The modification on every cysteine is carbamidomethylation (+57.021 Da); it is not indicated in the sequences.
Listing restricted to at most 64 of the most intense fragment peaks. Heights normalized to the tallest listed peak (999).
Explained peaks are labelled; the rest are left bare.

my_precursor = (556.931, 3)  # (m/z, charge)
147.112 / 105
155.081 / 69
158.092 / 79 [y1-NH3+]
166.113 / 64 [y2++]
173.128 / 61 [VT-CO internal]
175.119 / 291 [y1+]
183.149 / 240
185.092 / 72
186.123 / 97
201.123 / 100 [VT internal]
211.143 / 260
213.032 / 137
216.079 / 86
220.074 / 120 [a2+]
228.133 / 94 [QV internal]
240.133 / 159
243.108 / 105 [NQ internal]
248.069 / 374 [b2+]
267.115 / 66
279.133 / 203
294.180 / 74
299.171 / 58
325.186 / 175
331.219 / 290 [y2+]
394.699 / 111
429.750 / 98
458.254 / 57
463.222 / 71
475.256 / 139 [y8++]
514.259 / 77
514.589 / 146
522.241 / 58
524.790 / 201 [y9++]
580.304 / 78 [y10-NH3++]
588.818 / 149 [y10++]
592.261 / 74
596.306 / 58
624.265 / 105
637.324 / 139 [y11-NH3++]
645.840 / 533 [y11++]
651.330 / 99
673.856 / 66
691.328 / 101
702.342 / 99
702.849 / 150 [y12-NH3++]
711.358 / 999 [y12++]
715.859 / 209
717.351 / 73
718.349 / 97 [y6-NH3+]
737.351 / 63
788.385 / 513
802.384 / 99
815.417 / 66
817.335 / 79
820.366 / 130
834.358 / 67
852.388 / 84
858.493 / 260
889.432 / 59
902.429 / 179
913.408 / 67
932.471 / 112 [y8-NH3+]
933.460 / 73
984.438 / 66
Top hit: SCMNQVTISTTDRR
Match probability: 99%
Alternative assignments: none in contention
PTMs: only the fixed ones
Elemental formula: C64H113N23O25S2
Monoisotopic mass: 1667.7719 Da
Explained intensity: 45%
Bonds covered: 7 of 13
Stretches of unproven order: S1-C2, T7-D12

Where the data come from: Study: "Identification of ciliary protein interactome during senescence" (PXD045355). In terms of species, the sample is from Homo sapiens. Cleavage enzyme: trypsin. Measurements were performed with Q Exactive as the instrument.